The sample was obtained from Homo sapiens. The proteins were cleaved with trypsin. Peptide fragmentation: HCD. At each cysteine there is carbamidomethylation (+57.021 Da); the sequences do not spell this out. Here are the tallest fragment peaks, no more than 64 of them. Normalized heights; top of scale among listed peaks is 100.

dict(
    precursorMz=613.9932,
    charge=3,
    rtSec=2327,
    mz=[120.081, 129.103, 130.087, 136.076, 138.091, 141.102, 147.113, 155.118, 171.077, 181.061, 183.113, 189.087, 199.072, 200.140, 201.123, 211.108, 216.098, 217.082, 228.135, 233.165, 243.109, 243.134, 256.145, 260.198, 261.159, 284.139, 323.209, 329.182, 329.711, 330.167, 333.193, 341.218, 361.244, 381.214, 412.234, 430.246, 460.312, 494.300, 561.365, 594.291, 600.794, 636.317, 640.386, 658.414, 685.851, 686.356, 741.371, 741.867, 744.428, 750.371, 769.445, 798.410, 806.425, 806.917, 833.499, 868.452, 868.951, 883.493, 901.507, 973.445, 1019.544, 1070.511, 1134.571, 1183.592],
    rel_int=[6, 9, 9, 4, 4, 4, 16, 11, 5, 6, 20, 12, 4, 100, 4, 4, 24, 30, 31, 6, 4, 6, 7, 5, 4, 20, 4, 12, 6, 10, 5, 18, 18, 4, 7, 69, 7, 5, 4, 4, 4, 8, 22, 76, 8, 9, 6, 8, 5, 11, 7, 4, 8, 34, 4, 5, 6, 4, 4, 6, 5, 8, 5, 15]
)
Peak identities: y1+ +K (147.113); y2+ +W (333.193); y3+ +P (430.246); y5+ +PI (640.386); y8+ +HNQ (1019.544); y9+ +D (1134.571); y10++ +H (636.317); y11++ +V (685.851); y13++ +LQ (806.425); b2+ +NL (228.135); b3+ +L (341.218); y1-H2O+ (129.103); y1-NH3+ (130.087); y3-H2O+ (412.234); y12-NH3++ (741.371); b2-NH3+ (211.108); b3-H2O+ (323.209); a2+ (200.140); y11++ isotope (686.356); y12-NH3++ isotope (741.867)
Likeliest peptide: NLLQVHDHNQPIPWK at M+1
Confidence: 65%
Close rivals: NLLQ[Deamidated]VHDHNQPIPWK (25%)
Source protein: SREBP regulating gene protein (SPRING1, Q9H741)
Location: 46-60